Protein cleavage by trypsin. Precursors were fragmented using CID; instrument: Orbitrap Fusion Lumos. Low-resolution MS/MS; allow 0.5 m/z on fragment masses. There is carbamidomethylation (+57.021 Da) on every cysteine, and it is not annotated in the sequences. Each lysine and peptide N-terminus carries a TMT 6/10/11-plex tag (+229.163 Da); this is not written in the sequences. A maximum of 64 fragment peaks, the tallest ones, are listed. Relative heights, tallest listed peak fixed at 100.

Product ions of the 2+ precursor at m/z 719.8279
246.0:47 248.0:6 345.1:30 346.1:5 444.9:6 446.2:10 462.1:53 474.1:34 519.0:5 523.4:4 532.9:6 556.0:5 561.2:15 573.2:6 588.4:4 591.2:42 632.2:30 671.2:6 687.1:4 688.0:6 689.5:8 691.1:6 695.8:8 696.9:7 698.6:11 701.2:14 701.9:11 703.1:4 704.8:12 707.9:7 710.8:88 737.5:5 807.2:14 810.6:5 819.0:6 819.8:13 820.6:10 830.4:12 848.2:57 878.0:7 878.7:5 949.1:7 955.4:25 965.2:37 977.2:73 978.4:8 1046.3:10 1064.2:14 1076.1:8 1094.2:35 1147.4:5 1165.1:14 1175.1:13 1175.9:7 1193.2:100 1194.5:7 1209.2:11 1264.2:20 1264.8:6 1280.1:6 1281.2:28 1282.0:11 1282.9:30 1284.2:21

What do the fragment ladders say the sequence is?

The 2+ precursor at m/z 719.8279 corresponds to a neutral mass of 1437.641 Da.

From the C-terminus, the y series, with water plus one proton (19.018) as its origin:
y2 246.0: +227.0 = a gap, perhaps A + R, or L/I + N, or Q + V
y4 462.1: +216.1 = a gap, perhaps D + T, or E + S
y5 591.2: +129.1 = E
y7 807.2: +216.0 = a gap, perhaps D + T, or E + S
y9 965.2: +158.0 = a gap, perhaps A + S, or G + T
y10 1094.2: +129.0 = E
The whole peptide (MH+) lies 344.4 above the last y ion, matching D with the terminal +229.16

Start at 1.007 (a proton) and follow the b series from the N-terminus:
b1 345.1: +344.1 = D with the terminal +229.16
b2 474.1: +129.0 = E
b3 561.2: +87.1 = S
b4 632.2: +71.0 = A
b6 848.2: +216.0 = a gap, perhaps D + T, or E + S
b7 977.2: +129.0 = E
b8 1064.2: +87.0 = S
b9 1193.2: +129.0 = E
The gap from the last b ion to the whole peptide (MH+, less water) is 227.4, which corresponds to a gap, perhaps A + R, or L/I + N, or Q + V

That gives DESA[216.0 Da]ESE[227.0 Da]; these steps do not settle the rest.

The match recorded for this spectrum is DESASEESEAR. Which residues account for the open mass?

216.0: SE, 216.075 by calculation
227.0: AR, 227.138 by calculation
The whole peptide comes to 1437.642 Da, against 1437.641 measured.

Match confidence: firm
Peaks accounted for: 246.0 [y2+], 345.1 [b1+], 446.2 [a2+], 462.1 [y4+], 474.1 [b2+], 561.2 [b3+], 573.2 [y5-H2O+], 591.2 [y5+], 632.2 [b4+], 691.1 [a5+], 701.2 [b5-H2O+], 703.1 [y6-NH3+], 710.8 [p-H2O++], 807.2 [y7+], 848.2 [b6+], 965.2 [y9+], 977.2 [b7+], 978.4 [b7+ M+1], 1046.3 [b8-H2O+], 1064.2 [b8+], 1094.2 [y10+], 1193.2 [b9+]